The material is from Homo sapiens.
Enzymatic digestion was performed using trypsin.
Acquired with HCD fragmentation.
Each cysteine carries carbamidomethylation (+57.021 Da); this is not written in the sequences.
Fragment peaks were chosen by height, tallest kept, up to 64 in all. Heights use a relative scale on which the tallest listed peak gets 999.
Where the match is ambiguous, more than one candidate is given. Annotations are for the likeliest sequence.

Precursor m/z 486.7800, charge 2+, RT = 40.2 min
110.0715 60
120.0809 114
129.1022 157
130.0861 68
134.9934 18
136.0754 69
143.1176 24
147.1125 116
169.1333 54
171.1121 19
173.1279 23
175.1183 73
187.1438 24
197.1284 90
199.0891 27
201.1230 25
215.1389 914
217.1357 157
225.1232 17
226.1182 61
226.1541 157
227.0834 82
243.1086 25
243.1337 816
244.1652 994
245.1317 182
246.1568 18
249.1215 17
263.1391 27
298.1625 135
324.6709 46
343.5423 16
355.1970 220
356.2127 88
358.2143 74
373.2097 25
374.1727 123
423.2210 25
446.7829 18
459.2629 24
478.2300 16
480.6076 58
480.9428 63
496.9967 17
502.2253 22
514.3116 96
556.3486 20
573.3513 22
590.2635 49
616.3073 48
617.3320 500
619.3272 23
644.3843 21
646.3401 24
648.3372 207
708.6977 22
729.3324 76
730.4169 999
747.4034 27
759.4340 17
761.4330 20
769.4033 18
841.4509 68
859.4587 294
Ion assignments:
y1-H2O 129.1022
y1-NH3 130.0861
y1 147.1125
a2 215.1389
internal-IM-CO 217.1357
b2-H2O 225.1232
y2-H2O 226.1541
b2 243.1337
y2 244.1652
internal-IM 245.1317
y3-H2O 355.1970
internal-IML 358.2143
y3 373.2097
internal-EIM 374.1727
y5 617.3320
y6 730.4169
y7-H2O 841.4509
y7 859.4587
What it could be:
1. LEIMLEPK - 0.90
Mods: none
Calculated monoisotopic mass: 971.5362 Da
Bonds covered: 6 of 7
Protein: Sodium-dependent neutral amino acid transporter B(0)AT2 (SLC6A15, Q9H2J7)
Location: 290-297
Protein's organism: Homo sapiens